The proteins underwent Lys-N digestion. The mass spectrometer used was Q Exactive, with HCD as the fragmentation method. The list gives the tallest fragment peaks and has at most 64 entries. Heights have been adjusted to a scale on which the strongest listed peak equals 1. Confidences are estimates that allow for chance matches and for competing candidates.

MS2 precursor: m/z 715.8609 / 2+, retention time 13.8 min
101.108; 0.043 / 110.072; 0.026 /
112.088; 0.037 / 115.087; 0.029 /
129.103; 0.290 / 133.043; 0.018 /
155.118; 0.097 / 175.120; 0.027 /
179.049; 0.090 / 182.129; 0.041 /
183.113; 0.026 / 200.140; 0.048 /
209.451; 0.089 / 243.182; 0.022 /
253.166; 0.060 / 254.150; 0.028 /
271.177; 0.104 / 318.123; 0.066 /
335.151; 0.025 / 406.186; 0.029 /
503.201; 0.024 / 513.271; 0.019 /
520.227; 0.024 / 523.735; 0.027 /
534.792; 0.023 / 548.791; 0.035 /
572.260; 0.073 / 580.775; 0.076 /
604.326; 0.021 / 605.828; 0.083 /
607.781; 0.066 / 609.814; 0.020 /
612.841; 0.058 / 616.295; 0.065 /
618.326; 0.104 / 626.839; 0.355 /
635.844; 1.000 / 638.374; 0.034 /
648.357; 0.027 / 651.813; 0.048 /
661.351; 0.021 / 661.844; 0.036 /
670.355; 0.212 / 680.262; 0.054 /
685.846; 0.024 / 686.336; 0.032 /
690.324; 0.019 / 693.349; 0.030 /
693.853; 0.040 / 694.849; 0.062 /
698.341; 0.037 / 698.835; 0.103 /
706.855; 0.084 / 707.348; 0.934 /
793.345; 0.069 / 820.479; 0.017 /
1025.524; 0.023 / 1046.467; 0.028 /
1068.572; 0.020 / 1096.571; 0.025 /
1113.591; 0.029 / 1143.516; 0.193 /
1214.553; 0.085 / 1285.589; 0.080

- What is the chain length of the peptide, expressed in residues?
  12 residues long.

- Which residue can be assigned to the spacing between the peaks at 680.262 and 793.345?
  The gap equals 113.083 and corresponds to leucine or isoleucine (L/I), which has a residue mass of 113.084.

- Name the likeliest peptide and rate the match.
  1. KAAPNRLC[Carbamidomethyl]NARC[Carbamidomethyl]: 0.99

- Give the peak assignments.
  179.049  y1+ +C[Carbamidomethyl]
335.151  y2+ +R
406.186  y3+ +A
520.227  y4+ +N
680.262  y5+ +C[Carbamidomethyl]
793.345  y6+ +L
580.775  y9++ +PNR
616.295  y10++ +A
651.813  y11++ +A
200.140  b2+ +KA
271.177  b3+ +A
638.374  b6+ +PNR
1025.524  b9+ +LC[Carbamidomethyl]N
513.271  b9++
1096.571  b10+ +A
548.791  b10++
626.839  b11++ +R
318.123  y2-NH3+
503.201  y4-NH3+
1046.467  y8-NH3+
523.735  y8-NH3++
1143.516  y9-NH3+
572.260  y9-NH3++
1214.553  y10-NH3+
607.781  y10-NH3++
1285.589  y11-NH3+
182.129  b2-H2O+
183.113  b2-NH3+
253.166  b3-H2O+
254.150  b3-NH3+
618.326  b11-NH3++
101.108  a1+
243.182  a3+
1068.572  a10+
706.855  precursor-H2O++
707.348  precursor-NH3++
112.088  immonium R-NH3
133.043  immonium C(cam)

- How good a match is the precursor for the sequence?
  Compared with the calculated m/z (715.8588), the error amounts to +2.9 ppm.

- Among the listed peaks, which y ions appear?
  y1, y2, y3, y4, y5, y6, y9, y10 and y11.

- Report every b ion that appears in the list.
  b2, b3, b6, b9, b10 and b11.